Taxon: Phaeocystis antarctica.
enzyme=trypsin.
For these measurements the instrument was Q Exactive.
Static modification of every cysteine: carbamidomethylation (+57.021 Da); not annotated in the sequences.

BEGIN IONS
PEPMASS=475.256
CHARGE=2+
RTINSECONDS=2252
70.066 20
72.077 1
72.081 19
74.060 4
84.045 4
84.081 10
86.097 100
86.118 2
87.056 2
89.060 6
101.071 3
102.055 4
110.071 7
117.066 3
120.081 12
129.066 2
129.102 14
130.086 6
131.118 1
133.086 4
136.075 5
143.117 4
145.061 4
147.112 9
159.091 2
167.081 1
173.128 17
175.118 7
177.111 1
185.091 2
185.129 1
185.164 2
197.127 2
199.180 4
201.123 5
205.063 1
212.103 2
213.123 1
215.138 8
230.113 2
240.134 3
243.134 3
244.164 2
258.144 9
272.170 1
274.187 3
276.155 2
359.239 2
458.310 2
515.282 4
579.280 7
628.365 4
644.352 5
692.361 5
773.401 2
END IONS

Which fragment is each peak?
{"imm. L/I": 86.10, "imm. V": 72.08, "y1-18": 129.10, "imm. K-17": 84.08, "y1": 147.11, "b3": 258.14, "y5": 579.28, "y1-17": 130.09, "y6": 692.36, "imm. E": 102.06, "imm. E-18": 84.05, "y6-64": 628.37, "y5-64": 515.28, "b2": 145.06, "a2": 117.07, "b3-18": 240.13, "y2": 276.16, "GM(+15.99) internal": 205.06}

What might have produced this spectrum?
SGLLGM(+15.99)VEK - confident, 99%

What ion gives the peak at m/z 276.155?
The signal at m/z 276.155 corresponds to y2, namely the last 2 residues (EK), charge 1+.